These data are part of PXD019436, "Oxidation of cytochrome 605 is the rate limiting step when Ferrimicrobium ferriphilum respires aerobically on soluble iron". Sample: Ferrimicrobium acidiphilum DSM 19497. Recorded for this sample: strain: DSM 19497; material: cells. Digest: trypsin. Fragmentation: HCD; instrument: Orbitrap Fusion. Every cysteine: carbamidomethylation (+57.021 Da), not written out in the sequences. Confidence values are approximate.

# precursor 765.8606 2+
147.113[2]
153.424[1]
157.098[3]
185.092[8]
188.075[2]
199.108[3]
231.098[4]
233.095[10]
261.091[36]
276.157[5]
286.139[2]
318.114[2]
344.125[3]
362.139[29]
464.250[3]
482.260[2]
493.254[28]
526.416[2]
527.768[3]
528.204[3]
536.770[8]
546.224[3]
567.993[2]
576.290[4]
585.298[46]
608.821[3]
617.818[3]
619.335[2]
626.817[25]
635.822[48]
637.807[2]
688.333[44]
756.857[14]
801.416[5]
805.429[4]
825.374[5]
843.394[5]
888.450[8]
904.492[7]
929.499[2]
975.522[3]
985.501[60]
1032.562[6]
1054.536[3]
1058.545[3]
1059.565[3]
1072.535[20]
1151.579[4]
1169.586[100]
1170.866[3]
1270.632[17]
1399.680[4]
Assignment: METPSPSLPWQ[+0.9840]EK
Estimated probability: 95%
PTMs: deamidation on Q11; Mass error: -0.4 ppm; Explained intensity: 90%; Bonds covered: 10 of 12; Source protein: Molybdopterin synthase catalytic subunit 1 (moaE1, A0A0D8FUN6); Residues: 1-13; Species: Ferrimicrobium acidiphilum; Observed mass: 1529.707 Da
Matched peaks:
m/z 147.11: y1
m/z 157.10: internal PS-CO
m/z 185.09: internal PS
m/z 199.11: internal TP
m/z 231.10: internal ET
m/z 233.10: a2
m/z 261.09: b2
m/z 276.16: y2
m/z 286.14: internal TPS
m/z 344.13: b3-H2O
m/z 362.14: b3
m/z 482.26: internal PSPSL
m/z 493.25: y8++
m/z 527.77: y9-H2O++
m/z 536.77: y9++
m/z 546.22: b5
m/z 576.29: y10-H2O++
m/z 585.30: y10++
m/z 626.82: y11-H2O++
m/z 635.82: y11++
m/z 688.33: y5
m/z 756.86: precursor-H2O++
m/z 801.42: y6
m/z 843.39: b8
m/z 888.45: y7
m/z 985.50: y8
m/z 1072.54: y9
m/z 1151.58: y10-H2O
m/z 1169.59: y10
m/z 1270.63: y11
m/z 1399.68: y12